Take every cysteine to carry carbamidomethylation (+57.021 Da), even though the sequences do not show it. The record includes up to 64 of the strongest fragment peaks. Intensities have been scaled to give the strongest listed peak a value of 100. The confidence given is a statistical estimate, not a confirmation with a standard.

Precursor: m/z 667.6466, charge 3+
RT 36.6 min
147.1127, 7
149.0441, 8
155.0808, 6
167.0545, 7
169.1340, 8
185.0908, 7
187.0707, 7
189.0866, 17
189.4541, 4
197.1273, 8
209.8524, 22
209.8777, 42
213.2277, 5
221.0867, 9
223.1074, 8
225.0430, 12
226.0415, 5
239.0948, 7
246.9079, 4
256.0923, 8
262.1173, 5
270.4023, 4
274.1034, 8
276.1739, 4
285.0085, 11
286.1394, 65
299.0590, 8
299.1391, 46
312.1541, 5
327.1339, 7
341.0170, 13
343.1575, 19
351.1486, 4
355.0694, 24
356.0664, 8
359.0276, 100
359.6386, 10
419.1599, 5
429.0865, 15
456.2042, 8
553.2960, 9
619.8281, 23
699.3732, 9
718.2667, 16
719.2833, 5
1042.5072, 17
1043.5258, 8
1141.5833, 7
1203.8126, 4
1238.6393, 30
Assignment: YYGESYPVDDLSTHNLK (0.90)
Intensity explained: 24%; Backbone bonds with an ion: 6 of 16; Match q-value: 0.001; Source protein: Serine protease K12H4.7 (DDB_G0290409, Q54G47); Location: 122-138; Organism: Dictyostelium discoideum; Observed mass: 1999.918 Da
Assignments: y1 147.1127, int GES-H2O 256.0923, int GES 274.1034, a2 299.1391, int PVD 312.1541, b2 327.1339, y11++ 619.8281, y6 699.3732, y9 1042.5072, y10 1141.5833, y11 1238.6393

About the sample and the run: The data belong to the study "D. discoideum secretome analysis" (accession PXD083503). The sample was obtained from Dictyostelium discoideum. Cleaved with trypsin. Measured on Q Exactive.